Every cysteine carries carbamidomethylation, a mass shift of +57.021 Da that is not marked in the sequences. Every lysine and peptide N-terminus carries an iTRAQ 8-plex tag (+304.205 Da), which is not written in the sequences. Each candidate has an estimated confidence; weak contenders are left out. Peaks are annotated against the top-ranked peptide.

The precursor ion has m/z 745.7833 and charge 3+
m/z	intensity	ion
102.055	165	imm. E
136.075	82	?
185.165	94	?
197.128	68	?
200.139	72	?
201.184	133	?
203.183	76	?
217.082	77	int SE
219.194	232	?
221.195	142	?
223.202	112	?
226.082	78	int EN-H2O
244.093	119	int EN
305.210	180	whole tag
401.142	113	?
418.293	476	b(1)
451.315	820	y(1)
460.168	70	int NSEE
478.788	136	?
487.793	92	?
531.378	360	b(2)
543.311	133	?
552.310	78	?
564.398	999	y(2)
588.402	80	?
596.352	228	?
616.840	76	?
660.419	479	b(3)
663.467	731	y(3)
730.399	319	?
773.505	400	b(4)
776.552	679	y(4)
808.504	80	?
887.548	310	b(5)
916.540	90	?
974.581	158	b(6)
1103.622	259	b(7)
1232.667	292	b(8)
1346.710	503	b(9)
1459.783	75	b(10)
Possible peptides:
- IIQ(+0.98)INSEENILVIK (confident)
Modifications: deamidation on Q3 | Chemical formula: C87[13C]14H175N23[15N]2O30 | Calculated monoisotopic mass: 2234.3347 Da | Precursor error: -3.0 ppm | Bonds covered: 13 of 13 | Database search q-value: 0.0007 | From protein: Large ribosomal subunit protein uL3c (rpl3, A0T0H8) | Protein positions: 177-190 | Observed mass: 2234.328 Da | Order taken from the database: none

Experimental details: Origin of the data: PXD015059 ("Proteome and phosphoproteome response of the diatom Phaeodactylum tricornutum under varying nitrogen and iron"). Biological source: Phaeodactylum tricornutum. Digestion enzyme: trypsin. MS instrument: LTQ Orbitrap Velos.